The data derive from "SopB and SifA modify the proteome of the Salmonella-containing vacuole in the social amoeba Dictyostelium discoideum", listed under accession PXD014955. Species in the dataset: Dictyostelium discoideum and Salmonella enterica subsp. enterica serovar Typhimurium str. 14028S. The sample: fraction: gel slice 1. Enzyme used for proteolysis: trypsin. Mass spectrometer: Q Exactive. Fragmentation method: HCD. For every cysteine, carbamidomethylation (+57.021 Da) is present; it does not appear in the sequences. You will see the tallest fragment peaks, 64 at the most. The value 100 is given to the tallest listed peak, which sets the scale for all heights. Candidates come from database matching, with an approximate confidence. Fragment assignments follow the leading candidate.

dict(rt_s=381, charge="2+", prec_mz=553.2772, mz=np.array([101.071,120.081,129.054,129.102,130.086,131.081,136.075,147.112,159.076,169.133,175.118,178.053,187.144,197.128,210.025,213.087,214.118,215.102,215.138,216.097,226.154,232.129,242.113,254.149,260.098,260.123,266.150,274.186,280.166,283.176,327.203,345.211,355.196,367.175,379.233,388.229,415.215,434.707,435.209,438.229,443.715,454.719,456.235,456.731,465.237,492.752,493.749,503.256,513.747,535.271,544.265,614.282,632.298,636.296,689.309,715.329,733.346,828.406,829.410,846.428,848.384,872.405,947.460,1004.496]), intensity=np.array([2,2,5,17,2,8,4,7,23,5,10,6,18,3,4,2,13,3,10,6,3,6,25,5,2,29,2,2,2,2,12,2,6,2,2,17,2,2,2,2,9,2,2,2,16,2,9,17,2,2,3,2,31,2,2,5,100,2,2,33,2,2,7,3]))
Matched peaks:
- 131.08: a2
- 159.08: b2
- 175.12: y1
- 187.14: internal TL-CO
- 197.13: internal TL-H2O
- 214.12: internal NV
- 215.14: internal TL
- 232.13: a3
- 242.11: b3-H2O
- 260.12: b3
- 274.19: y2
- 355.20: b4-H2O
- 367.18: y6(2+)
- 388.23: y3
- 465.24: y8-H2O(2+)
- 493.75: y9-H2O(2+)
- 503.26: y4
- 544.27: prec-H2O(2+)
- 614.28: y5-H2O
- 632.30: y5
- 715.33: y6-H2O
- 733.35: y6
- 829.41: y7-NH3
- 846.43: y7
- 1004.50: y9
Peptide candidates:
  TGTLTEDNVR - confident
Modified residues: none
Mass error: -1.1 ppm
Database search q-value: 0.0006
Source protein: Magnesium-transporting ATPase, P-type 1 (DDB_G0268810, Q55EN7)
Species: Dictyostelium discoideum
Measured neutral mass: 1104.540 Da